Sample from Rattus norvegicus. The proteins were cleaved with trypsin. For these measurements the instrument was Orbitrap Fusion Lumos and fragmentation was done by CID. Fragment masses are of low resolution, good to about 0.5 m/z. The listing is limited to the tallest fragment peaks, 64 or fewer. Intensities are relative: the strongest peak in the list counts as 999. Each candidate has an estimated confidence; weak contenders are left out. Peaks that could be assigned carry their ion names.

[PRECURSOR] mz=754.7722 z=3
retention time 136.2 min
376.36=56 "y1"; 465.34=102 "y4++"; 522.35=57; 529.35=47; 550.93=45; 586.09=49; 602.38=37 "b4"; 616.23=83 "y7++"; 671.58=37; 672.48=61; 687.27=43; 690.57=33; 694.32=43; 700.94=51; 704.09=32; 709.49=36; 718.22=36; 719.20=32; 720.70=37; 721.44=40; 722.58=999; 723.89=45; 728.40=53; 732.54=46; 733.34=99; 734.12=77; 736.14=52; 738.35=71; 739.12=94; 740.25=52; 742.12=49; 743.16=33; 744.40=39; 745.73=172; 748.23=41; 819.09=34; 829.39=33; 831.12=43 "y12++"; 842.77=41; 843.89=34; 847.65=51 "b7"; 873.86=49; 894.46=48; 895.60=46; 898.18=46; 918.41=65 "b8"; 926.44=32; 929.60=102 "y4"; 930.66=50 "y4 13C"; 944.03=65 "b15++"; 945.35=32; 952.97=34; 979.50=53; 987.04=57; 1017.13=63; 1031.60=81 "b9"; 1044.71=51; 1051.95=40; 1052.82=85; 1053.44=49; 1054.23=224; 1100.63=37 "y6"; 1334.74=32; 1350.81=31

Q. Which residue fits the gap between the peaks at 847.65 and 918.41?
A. For a gap of 70.76, the match is alanine (A), with residue mass 71.04.

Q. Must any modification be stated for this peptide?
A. Yes, the peptide bears a TMT 6/10/11-plex tag on the N-terminus, a TMT 6/10/11-plex tag on K14 and a TMT 6/10/11-plex tag on K16.

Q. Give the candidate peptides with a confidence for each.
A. {"(+229.16)-GDLSSASAIMGNPK(+229.16)VK(+229.16)": 0.99}

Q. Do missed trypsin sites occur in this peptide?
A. 1 in total, after K14.

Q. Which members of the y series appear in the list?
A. y1, y4, y6, y7 and y12.

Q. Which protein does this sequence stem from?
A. Hemoglobin subunit beta-1 (Hbb, P02091), residues 47 to 62 (other genes whose proteins hold it: 1).